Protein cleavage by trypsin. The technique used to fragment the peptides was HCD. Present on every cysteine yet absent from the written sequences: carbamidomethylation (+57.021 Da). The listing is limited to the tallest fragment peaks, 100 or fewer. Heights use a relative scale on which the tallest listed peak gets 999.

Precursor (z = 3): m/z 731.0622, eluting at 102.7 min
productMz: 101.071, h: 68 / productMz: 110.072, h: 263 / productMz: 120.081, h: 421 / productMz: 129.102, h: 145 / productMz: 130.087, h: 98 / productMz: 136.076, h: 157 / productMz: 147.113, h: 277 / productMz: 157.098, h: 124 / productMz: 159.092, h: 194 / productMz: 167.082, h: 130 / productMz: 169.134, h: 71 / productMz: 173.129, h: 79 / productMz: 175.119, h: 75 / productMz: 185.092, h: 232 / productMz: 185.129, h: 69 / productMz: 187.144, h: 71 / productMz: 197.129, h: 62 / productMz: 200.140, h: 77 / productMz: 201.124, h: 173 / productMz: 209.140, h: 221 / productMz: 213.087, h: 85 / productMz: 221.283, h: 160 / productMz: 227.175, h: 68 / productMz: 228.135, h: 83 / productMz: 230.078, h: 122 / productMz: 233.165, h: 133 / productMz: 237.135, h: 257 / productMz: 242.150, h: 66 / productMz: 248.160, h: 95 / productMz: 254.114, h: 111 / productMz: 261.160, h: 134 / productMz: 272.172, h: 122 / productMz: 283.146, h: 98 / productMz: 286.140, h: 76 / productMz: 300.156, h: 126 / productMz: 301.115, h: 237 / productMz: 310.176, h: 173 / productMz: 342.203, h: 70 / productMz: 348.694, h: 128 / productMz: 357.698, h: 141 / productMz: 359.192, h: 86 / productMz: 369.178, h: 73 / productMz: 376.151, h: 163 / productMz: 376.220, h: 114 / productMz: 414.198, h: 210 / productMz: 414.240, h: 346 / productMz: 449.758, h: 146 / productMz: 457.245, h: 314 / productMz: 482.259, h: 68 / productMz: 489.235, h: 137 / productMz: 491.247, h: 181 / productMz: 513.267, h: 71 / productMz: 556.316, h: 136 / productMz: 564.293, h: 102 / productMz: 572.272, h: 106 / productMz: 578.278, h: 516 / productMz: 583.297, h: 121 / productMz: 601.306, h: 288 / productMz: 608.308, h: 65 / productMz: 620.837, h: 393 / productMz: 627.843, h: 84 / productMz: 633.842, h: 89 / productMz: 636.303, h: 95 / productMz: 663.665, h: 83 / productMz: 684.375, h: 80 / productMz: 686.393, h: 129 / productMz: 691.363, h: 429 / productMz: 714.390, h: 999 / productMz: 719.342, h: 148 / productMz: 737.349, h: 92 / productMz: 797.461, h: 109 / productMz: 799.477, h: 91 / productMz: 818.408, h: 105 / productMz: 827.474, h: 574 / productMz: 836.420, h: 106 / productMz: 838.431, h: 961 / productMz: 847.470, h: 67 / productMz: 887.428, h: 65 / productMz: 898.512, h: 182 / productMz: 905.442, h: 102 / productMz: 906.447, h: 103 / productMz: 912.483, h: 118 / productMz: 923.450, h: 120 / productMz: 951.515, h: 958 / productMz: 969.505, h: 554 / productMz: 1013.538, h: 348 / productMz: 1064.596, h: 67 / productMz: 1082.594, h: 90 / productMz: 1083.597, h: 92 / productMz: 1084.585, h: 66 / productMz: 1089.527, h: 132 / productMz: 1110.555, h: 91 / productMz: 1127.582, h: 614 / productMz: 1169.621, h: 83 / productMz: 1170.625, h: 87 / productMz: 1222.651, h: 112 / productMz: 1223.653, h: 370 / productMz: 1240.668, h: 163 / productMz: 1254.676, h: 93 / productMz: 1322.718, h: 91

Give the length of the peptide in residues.
Number of residues: 19.

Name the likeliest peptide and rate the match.
#1 [Carbamyl]-RQATTIIADNIIFLSDQTK - 0.99

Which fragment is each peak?
147.113 (y1+); 248.160 (y2+); 376.220 (y3+); 491.247 (y4+); 578.278 (y5+); 691.363 (y6+); 838.431 (y7+); 951.515 (y8+); 1064.596 (y9+); 601.306 (b5+); 714.390 (b6+); 357.698 (b6++); 827.474 (b7+); 414.240 (b7++); 898.512 (b8+); 449.758 (b8++); 1013.538 (b9+); 1127.582 (b10+); 564.293 (b10++); 1240.668 (b11+); 620.837 (b11++); 129.102 (y1-H2O+); 130.087 (y1-NH3+); 359.192 (y3-NH3+); 583.297 (b5-H2O+); 348.694 (b6-H2O++); 1110.555 (b10-NH3+); 1222.651 (b11-H2O+); 686.393 (a6+); 799.477 (a7+); 173.129 (internal LS-CO); 185.129 (internal IA); 200.140 (internal NI-CO); 201.124 (internal LS); 227.175 (internal II); 228.135 (internal NI); 230.078 (internal DN); 233.165 (internal IF-CO); 261.160 (internal IF); 300.156 (internal IAD); 301.115 (internal ADN); 414.198 (internal IADN); 101.071 (immonium Q); 120.081 (immonium F)